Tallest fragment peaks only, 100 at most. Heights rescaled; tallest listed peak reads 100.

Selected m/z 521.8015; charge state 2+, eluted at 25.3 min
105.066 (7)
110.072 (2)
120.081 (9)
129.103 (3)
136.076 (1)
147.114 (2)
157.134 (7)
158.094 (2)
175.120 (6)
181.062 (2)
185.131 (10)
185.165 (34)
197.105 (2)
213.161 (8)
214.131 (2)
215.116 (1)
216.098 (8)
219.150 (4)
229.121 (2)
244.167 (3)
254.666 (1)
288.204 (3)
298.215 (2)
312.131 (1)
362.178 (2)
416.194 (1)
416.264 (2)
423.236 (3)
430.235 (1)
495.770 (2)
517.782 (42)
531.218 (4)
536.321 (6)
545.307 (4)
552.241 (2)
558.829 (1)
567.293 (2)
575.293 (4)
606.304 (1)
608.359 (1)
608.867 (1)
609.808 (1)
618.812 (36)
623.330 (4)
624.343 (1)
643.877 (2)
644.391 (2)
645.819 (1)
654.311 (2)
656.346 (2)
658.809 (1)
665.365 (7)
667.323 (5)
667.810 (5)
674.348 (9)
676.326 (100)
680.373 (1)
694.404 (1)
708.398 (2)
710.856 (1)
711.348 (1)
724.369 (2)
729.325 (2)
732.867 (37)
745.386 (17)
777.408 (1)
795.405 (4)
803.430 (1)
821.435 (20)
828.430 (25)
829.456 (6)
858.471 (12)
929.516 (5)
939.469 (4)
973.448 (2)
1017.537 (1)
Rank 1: LALAEELQR (prob. 90%)
Modifications: none
Precursor error: +6.3 ppm
Explained intensity: 15%
Cleavages seen: 7 of 8
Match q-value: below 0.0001
From protein: Uncharacterized protein (DVU_1455, Q72C29)
Protein's organism: Nitratidesulfovibrio vulgaris
Neutral mass: 1041.588 Da
Order not fixed by the main ion series: L7-Q8
Ion assignments: 157.134 [a2], 158.094 [y1-NH3], 175.120 [y1], 185.131 [b2], 298.215 [b3], 416.264 [y3], 545.307 [y4], 656.346 [y5-H2O], 674.348 [y5], 745.386 [y6], 858.471 [y7], 929.516 [y8]
Likely also present: SQYELFTR [z=2] - 216.098 [b2], 423.236 [y3], 536.321 [y4], 665.365 [y5], 828.430 [y6]

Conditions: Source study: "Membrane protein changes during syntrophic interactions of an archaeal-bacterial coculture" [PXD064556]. Organisms in this study: Nitratidesulfovibrio vulgaris str. Hildenborough and Methanococcus maripaludis S2. The sample: material: whole cells; medium: CCMA medium, anaerobic, 37 °C; time: stationary phase. Enzyme used for proteolysis: trypsin. Note that the data were acquired on Orbitrap Exploris 480 with HCD fragmentation.